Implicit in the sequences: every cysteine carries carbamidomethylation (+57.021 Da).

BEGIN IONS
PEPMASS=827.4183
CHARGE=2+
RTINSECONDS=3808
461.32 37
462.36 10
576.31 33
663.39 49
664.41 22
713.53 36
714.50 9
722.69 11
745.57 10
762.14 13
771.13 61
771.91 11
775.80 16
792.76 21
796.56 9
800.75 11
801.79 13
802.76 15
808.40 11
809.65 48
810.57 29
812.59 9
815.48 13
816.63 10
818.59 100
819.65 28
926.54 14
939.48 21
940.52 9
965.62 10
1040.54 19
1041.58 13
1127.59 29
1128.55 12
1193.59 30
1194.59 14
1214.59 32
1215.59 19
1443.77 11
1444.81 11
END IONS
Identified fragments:
| m/z | ion |
|---|---|
| 461.32 | y4 |
| 462.36 | y4 M+1 |
| 576.31 | y5 |
| 663.39 | y6 |
| 664.41 | y6 M+1 |
| 713.53 | y13-H2O^2 |
| 771.13 | y14^2 |
| 808.40 | y7-H2O |
| 818.59 | prec-H2O^2 |
| 939.48 | y8 |
| 940.52 | y8 M+1 |
| 1040.54 | y9 |
| 1041.58 | y9 M+1 |
| 1127.59 | y10 |
| 1128.55 | y10 M+1 |
| 1193.59 | b11 |
| 1194.59 | b11 M+1 |
| 1214.59 | y11 |
| 1215.59 | y11 M+1 |
| 1443.77 | y13 |
| 1444.81 | y13 M+1 |
Top candidate: LPTQSSTLYSN(deam)NISK [probable, 85%]; LPTQSSTLYSNN(deam)ISK [unlikely, 10%]
Chemical formula: C71H116N18O27 | Error: -2.2 ppm | Intensity explained: 66% | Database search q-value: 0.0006 | From protein: NAD(P) transhydrogenase, mitochondrial (CGI_10012611, K1QU53) | Position in protein: 573-587 | Precursor neutral mass: 1652.822 Da

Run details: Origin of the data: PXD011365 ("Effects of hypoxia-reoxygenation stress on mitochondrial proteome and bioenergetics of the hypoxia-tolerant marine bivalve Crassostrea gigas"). Sampled organism(s): Magallana gigas. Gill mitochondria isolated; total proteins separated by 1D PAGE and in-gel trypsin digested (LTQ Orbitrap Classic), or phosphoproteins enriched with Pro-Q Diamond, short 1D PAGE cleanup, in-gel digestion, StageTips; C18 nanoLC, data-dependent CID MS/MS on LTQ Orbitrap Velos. Sample details: material: gill mitochondria; extract: phosphoprotein-enriched mitochondrial proteins. Enzyme: trypsin. Fragmentation used: CID. Fragment tolerance: 0.5 m/z.